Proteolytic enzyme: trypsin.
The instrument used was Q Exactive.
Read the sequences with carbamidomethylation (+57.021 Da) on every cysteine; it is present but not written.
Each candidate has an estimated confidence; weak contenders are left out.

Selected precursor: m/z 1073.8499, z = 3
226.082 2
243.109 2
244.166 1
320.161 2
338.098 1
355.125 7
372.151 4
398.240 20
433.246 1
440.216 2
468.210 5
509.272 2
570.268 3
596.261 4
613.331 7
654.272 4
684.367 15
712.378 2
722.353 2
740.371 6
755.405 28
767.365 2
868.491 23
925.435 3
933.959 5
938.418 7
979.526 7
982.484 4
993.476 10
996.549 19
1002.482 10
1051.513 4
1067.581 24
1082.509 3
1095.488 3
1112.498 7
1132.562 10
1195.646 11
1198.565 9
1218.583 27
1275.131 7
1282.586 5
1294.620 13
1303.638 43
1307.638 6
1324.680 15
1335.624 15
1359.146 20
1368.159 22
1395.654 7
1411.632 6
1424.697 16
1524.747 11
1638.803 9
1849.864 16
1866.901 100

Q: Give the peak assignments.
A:
| m/z | ion |
|---|---|
| 244.17 | y2 |
| 398.24 | y4 |
| 613.33 | y6 |
| 684.37 | y7 |
| 755.41 | y8 |
| 868.49 | y9 |
| 996.55 | y10 |
| 1067.58 | y11 |
| 1195.65 | y12 |
| 1324.68 | y13 |
| 1638.80 | y16 |
| 1866.90 | y18 |
| 933.96 | y18²⁺ |
| 1002.48 | y19²⁺ |
| 1132.56 | y21²⁺ |
| 1218.58 | y23²⁺ |
| 1275.13 | y24²⁺ |
| 1303.64 | y25²⁺ |
| 1368.16 | y26²⁺ |
| 1424.70 | y27²⁺ |
| 243.11 | b2 |
| 372.15 | b3 |
| 1112.50 | b20²⁺ |
| 509.27 | y5-NH3 |
| 979.53 | y10-NH3 |
| 1849.86 | y18-NH3 |
| 925.44 | y18-NH3²⁺ |
| 993.48 | y19-H2O²⁺ |
| 1294.62 | y25-H2O²⁺ |
| 1359.15 | y26-H2O²⁺ |
| 226.08 | b2-NH3 |
| 355.13 | b3-NH3 |
| 468.21 | b4-NH3 |
| 596.26 | b5-H2O |
| 654.27 | b6-NH3 |
| 767.37 | b7-NH3 |
| 938.42 | b9-H2O |
| 1051.51 | b10-H2O |
| 1198.57 | b11-H2O |
| 1335.62 | b12-H2O |

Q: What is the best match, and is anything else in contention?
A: QNELEGLGDIFHPMNAEEQAQLAASQPGPK - 0.99

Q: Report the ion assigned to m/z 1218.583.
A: The ion y23²⁺ gives the peak at m/z 1218.583; it corresponds to the last 23 residues (GDIFHPMNAEEQAQLAASQPGPK), charge 2+.

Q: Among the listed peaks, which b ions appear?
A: b2, b3 and b20.

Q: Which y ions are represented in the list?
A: y2, y4, y6, y7, y8, y9, y10, y11, y12, y13, y16, y18, y19, y21, y23, y24, y25, y26 and y27.